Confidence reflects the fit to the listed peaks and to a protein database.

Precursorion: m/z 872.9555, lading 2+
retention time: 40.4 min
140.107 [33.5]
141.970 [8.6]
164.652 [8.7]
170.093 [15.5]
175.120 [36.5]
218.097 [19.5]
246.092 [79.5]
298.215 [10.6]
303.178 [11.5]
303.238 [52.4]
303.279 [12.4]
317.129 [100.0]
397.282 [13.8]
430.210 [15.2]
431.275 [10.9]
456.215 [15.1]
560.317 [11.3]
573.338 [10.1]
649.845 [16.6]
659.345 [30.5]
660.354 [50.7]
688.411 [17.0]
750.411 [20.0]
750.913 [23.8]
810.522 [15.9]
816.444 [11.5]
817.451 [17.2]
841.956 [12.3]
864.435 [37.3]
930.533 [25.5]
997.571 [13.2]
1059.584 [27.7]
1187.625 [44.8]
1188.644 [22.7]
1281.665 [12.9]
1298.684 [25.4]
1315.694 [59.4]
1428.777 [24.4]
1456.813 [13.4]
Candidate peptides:
#1 NMAIQQELEKEKQR - 0.99
Molecular formula: C72H125N23O25S; Monoisotopic mass: 1743.8938 Da; Precursor mass error: +1.5 ppm; Explained intensity: 63%; Species: Homo sapiens; Observed mass: 1743.896 Da; Order not shown by the fragments: N1-M2
Fragment matches: 175.12 (y1); 218.10 (a2); 246.09 (b2); 303.18 (y2); 317.13 (b3); 430.21 (b4); 431.28 (y3); 560.32 (y4); 649.85 (y10-NH3^2+); 688.41 (y5); 750.41 (y12^2+); 750.91 (y12^2+ 13C); 817.45 (y6); 864.44 (precursor-NH3^2+); 930.53 (y7); 1059.58 (y8); 1187.63 (y9); 1298.68 (y10-NH3); 1315.69 (y10); 1428.78 (y11)

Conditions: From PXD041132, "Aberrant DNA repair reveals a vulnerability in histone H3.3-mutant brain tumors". Source species: Homo sapiens. Total extracts run on SDS-PAGE; histone and SNAP-H3.3 bands excised, propionylated, trypsin digested, C8 StageTip cleaned; C18 nanoLC 50-min gradient, Q Exactive HF DDA top10. Sample conditions: strain: U2OS; material: cells (histone gel bands from total extract). Enzyme used for proteolysis: trypsin. Fragmentation: HCD; instrument: Q Exactive HF.